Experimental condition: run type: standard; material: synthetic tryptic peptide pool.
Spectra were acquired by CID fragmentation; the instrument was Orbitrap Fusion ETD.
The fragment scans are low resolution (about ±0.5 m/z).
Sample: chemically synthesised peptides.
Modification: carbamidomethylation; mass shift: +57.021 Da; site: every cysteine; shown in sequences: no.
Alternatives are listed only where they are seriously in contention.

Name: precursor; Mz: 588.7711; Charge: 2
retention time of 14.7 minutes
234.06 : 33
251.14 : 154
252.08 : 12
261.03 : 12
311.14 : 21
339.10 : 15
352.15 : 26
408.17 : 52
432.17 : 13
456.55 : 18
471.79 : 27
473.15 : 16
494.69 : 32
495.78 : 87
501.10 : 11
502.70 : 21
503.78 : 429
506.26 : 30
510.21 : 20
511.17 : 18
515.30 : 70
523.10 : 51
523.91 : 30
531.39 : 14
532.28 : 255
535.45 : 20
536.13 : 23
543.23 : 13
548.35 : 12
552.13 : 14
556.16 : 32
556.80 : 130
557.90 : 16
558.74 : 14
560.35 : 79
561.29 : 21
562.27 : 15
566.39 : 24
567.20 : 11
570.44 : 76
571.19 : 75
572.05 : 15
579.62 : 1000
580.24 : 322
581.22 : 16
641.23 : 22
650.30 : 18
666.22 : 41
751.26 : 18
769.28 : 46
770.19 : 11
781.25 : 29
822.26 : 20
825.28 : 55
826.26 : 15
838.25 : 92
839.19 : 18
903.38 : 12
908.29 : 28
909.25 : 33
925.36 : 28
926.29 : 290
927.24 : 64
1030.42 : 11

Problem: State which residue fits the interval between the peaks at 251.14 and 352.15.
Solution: gap=101.01; residue=threonine (T); residue mass=101.05

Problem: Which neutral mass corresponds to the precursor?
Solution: From (m/z − 1.00728) × 2 we get 1175.528 Da.

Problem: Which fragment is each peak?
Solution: 579.62 (parent-H2O++) | 926.29 (y7) | 532.28 (y8++) | 251.14 (b2) | 927.24 (y7 iso1) | 825.28 (y6) | 408.17 (y3) | 769.28 (b6) | 234.06 (b2-NH3) | 909.25 (y7-NH3) | 908.29 (y7-H2O) | 352.15 (b3) | 536.13 (y4) | 641.23 (b5) | 311.14 (y2) | 826.26 (y6 iso1) | 770.19 (b6 iso1)

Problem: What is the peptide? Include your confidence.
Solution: IHTCEKPYE
Probability correct: 99%

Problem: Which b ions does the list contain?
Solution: b2, b3, b5 and b6.

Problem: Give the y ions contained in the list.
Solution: y2, y3, y4, y6, y7 and y8.

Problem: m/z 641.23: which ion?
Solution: m/z 641.23 is due to b5, that is, the first 5 residues (IHTCE), charge 1+.